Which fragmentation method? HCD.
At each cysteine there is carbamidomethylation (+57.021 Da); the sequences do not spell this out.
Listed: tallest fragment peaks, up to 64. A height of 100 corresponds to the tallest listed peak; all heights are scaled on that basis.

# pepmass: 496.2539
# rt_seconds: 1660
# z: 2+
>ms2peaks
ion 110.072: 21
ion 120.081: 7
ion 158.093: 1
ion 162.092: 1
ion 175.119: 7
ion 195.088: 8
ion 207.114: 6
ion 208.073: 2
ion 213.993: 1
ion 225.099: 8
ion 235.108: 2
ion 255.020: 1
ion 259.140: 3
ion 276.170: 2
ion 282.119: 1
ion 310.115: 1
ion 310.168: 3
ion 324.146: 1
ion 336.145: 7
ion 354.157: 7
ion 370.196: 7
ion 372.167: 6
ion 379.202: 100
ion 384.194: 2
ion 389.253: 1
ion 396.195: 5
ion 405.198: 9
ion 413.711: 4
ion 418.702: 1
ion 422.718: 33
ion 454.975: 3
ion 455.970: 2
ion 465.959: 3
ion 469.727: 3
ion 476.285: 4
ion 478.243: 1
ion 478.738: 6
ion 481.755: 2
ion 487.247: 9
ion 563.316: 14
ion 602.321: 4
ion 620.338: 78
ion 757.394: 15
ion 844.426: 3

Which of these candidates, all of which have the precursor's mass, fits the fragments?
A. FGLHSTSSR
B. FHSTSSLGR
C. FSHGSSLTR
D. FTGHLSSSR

The answer is C. Count of matched b and y ions: 3 for A, 6 for B, 12 for C and 3 for D.

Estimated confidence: 99%
Fragment annotation: 110.072: imm(H), 120.081: imm(F), 158.093: y1-NH3, 175.119: y1, 195.088: int HG, 207.114: a2, 225.099: int SH, 235.108: b2, 259.140: y2-NH3, 276.170: y2, 282.119: int SHG, 354.157: b3-H2O, 370.196: y7-H2O^2+, 372.167: b3, 379.202: y7^2+, 389.253: y3, 413.711: y8-H2O^2+, 422.718: y8^2+, 476.285: y4, 487.247: precursor-H2O^2+, 563.316: y5, 602.321: y6-H2O, 620.338: y6, 757.394: y7, 844.426: y8